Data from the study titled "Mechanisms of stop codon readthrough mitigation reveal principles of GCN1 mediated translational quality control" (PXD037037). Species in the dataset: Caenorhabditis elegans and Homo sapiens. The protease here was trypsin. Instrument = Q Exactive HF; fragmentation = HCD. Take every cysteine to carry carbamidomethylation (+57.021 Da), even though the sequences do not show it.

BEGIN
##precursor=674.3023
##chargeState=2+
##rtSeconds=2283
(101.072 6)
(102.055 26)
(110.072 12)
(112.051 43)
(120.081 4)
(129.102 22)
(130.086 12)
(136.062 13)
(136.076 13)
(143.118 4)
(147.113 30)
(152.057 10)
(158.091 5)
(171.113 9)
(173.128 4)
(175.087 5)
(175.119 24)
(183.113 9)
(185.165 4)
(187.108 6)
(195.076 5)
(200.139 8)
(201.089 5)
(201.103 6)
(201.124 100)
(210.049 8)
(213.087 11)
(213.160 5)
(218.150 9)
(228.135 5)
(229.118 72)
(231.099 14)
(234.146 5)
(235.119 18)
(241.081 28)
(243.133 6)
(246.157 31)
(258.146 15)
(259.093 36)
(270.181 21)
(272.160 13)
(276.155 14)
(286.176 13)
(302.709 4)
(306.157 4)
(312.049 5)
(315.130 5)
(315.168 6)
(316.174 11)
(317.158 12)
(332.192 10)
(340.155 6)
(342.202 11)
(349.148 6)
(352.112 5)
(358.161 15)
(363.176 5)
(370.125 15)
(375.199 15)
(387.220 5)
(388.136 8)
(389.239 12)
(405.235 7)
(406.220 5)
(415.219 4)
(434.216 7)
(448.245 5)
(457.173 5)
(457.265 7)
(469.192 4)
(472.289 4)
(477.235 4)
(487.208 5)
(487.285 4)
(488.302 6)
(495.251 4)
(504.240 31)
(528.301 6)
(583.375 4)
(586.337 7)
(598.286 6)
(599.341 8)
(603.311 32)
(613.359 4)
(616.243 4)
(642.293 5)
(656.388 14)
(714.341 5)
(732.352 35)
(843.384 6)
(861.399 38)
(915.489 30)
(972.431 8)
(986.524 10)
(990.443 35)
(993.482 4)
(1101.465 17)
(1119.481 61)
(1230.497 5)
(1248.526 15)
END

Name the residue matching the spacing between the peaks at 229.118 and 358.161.
Delta = 129.043; match: glutamate (E) (residue mass 129.043).

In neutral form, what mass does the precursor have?
(m/z − 1.00728) × 2 = 1346.590 Da.

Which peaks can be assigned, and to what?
[(201.124, "a_2"), (229.118, "b_2"), (1119.481, "y_9"), (861.399, "y_7"), (259.093, "int EE"), (990.443, "y_8"), (732.352, "y_6"), (603.311, "y_5"), (504.240, "y_4"), (246.157, "y_2"), (241.081, "int EE-H2O"), (102.055, "immonium E"), (175.119, "y_1"), (1101.465, "y_9-H2O"), (358.161, "b_3"), (1248.526, "y_10"), (375.199, "y_3"), (370.125, "int EEE-H2O"), (231.099, "int EE-CO"), (388.136, "int EEE"), (972.431, "y_8-H2O"), (843.384, "y_7-H2O"), (487.208, "b_4"), (201.089, "int EA"), (714.341, "y_6-H2O"), (158.091, "y_1-NH3"), (616.243, "b_5"), (469.192, "b_4-H2O")]

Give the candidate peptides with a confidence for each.
1. VEEEEEVEEAR | 0.99

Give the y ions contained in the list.
y1, y2, y3, y4, y5, y6, y7, y8, y9 and y10.